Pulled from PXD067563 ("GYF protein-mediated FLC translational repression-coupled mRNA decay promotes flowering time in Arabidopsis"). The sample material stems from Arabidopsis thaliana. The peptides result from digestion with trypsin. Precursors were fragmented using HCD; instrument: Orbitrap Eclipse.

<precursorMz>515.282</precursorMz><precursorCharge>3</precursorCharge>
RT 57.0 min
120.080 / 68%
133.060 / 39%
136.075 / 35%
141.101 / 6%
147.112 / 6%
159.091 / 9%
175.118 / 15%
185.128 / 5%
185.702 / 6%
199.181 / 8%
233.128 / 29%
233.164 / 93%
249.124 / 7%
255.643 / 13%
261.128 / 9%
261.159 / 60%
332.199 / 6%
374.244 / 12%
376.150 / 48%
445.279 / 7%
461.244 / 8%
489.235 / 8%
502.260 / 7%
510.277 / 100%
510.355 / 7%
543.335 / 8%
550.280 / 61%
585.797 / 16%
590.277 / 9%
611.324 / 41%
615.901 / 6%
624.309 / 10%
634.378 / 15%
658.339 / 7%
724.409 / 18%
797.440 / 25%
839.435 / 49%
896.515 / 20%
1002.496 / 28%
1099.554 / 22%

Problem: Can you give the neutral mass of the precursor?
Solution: 1542.824 Da, i.e. (m/z − 1.00728) × 3.

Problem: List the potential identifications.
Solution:
1) LFLAPYDLTPTHR, almost certain

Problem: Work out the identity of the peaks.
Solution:
120.080,immonium F
136.075,immonium Y
175.118,y1
185.128,int(LA)
233.164,a2
255.643,y4++
261.159,b2
332.199,int(FLA)
374.244,b3
376.150,int(PYD)
445.279,b4
489.235,int(PYDL)
510.277,y4
550.280,y9++
585.797,y10++
590.277,int(PYDLT)
611.324,y5
724.409,y6
839.435,y7
1002.496,y8
1099.554,y9

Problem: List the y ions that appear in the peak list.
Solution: y1, y4, y5, y6, y7, y8, y9 and y10.

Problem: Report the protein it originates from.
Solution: Vacuolar protein sorting-associated protein 26B (VPS26B, Q9T091), residues 250 to 262; it is shared, with other genes numbering 2.